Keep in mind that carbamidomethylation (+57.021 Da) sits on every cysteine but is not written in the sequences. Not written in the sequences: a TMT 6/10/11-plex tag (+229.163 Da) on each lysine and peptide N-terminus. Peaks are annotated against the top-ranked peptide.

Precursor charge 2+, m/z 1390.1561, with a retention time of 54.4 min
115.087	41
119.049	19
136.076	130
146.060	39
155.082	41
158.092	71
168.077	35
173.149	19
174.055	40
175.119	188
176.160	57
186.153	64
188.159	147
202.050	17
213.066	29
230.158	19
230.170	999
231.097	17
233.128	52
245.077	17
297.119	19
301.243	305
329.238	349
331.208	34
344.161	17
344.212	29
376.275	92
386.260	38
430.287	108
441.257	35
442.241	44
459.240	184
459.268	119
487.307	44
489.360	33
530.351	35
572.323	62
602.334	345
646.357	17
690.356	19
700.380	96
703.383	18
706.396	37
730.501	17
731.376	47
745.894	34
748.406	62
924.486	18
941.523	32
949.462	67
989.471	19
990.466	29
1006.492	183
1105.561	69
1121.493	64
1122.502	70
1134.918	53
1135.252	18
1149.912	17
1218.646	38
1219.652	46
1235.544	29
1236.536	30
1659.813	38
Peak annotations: imm Y 136.076, internal GP 155.082, y1-NH3 158.092, y1 175.119, whole tag 230.170, internal TE 231.097, internal DE 245.077, a1 301.243, b1 329.238, y3 331.208, b2 430.287, y4-H2O 441.257, y4-NH3 442.241, y4 459.268, b3 487.307, b4 602.334, a5 703.383, b5 731.376, y9-NH3 989.471, y9 1006.492, y10 1105.561, b8 1121.493, b8 13C 1122.502, y11 1218.646, y11 13C 1219.652, b9 1235.544
Proposed sequence: VTGDEW[+31.9898]GDNYYLVGPYTEQGVR
Reliability: 85%
Molecular formula: C121[13C]4H180N29[15N]O42; Monoisotopic mass: 2778.2976 Da; Precursor error: +0.0 ppm; Explained intensity: 67%; Protein: Glycogen [starch] synthase, muscle (Gys1, Q9Z1E4); Measured neutral mass: 2778.298 Da

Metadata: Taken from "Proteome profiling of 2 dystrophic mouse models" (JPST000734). The biological source of the sample is Mus musculus. Experimental condition: strain: C57BL/6 background; material: tibialis anterior muscle; health: mixed: healthy and Duchenne muscular dystrophy models; time: 16 weeks of age; multiplexed genotypes: wild type, mdx, mdx52 (3 mice each); fraction: IEF fraction 08. Digest: trypsin. For these measurements the instrument was Q Exactive and fragmentation was done by HCD.